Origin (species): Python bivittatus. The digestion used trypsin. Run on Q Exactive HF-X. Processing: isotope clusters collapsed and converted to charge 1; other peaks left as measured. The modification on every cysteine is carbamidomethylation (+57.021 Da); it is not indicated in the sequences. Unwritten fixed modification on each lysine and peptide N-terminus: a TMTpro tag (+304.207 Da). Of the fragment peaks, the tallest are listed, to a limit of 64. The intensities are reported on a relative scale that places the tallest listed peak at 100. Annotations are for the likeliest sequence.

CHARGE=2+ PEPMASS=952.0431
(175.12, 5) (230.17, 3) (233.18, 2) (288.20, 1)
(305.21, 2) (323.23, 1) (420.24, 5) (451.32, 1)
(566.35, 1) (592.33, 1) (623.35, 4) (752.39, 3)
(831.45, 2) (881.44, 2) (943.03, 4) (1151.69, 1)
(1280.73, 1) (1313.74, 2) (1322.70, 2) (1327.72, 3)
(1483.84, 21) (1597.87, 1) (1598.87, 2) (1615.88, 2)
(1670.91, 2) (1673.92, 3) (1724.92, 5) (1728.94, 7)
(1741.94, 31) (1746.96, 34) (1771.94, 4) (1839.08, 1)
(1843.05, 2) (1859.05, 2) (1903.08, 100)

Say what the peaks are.
y1 at 175.12 | y2 at 288.20 | intact tag at 305.21 | b1 at 420.24 | y5 at 623.35 | y6 at 752.39 | y7 at 881.44 | parent-H2O++ at 943.03 | b5 at 1151.69 | b6 at 1280.73 | y8 at 1313.74 | y10 at 1483.84 | b9-H2O at 1597.87 | b9-H2O iso1 at 1598.87 | b9 at 1615.88 | parent at 1903.08

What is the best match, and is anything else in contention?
{"DGIKEETFSLR": "near certain, 99%"}